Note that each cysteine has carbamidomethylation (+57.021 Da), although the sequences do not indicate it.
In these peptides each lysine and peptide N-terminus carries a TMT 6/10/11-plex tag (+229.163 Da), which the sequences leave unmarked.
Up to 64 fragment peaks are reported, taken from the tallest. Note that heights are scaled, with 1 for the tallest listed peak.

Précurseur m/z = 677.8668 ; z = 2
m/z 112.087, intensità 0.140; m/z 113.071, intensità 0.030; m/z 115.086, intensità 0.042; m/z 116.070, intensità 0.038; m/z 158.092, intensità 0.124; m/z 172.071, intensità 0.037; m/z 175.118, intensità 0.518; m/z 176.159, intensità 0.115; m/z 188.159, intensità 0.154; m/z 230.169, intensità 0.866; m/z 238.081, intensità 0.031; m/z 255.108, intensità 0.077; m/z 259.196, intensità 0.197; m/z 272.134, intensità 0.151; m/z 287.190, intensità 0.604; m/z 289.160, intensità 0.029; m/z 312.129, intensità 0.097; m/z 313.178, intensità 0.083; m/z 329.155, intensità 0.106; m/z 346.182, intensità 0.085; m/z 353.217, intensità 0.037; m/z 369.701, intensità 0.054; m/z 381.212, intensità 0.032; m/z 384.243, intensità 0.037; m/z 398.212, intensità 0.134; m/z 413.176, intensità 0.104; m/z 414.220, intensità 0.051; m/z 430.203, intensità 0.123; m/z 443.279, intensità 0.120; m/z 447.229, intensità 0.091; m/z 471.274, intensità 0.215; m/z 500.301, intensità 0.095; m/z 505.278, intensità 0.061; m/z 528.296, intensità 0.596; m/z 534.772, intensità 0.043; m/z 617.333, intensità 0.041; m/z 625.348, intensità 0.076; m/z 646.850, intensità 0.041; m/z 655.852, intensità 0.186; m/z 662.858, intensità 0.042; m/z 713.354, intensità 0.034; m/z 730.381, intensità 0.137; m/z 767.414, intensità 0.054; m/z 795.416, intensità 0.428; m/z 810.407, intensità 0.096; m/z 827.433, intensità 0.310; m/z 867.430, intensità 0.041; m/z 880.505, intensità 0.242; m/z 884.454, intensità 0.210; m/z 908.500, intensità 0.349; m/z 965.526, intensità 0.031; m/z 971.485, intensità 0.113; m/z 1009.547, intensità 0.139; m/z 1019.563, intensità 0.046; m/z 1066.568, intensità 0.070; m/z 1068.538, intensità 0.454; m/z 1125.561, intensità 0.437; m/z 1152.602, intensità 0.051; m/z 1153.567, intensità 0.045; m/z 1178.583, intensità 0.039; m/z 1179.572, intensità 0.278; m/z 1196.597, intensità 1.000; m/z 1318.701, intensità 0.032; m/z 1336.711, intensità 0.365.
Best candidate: GPSGPP[Oxidation]GITGNR [0.90]
Modified residues: oxidation on P6 | Calculated mass: 1353.7204 Da | Mass error: -1.0 ppm | Intensity explained: 65% | Protein match: Uncharacterized protein (NEMVEDRAFT_v1g204742, A7S046) | Protein positions: 934-945 | Measured neutral mass: 1353.719 Da
Assignments: tag ion at 230.169, b1 at 287.190, b4 at 528.296, y1 at 175.118, y11 at 1068.538, b7 at 795.416, b8 at 908.500, y8 at 827.433, a8 at 880.505, b3 at 471.274, y9 at 884.454, a1 at 259.196, y2-NH3 at 272.134, imm. R-NH3 at 112.087, b9 at 1009.547, y7 at 730.381, y1-NH3 at 158.092, y4-NH3 at 430.203, a3 at 443.279, y10 at 971.485, y3-NH3 at 329.155, y8-NH3 at 810.407, a4 at 500.301, y4 at 447.229, y3 at 346.182, b5 at 625.348, b10 at 1066.568, y8(2+) at 414.220, y11(2+) at 534.772, y6 at 617.333, y9-NH3 at 867.430, b2 at 384.243, int(GN) at 172.071, y7-NH3 at 713.354, int(PP[Oxidation]GI) at 381.212, y2 at 289.160

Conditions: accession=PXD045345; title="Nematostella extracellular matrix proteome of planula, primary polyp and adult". organism=Nematostella vectensis. The sample: material: decellularized mesoglea (extracellular matrix). Protease for the digest: trypsin. The spectra were recorded on Q Exactive.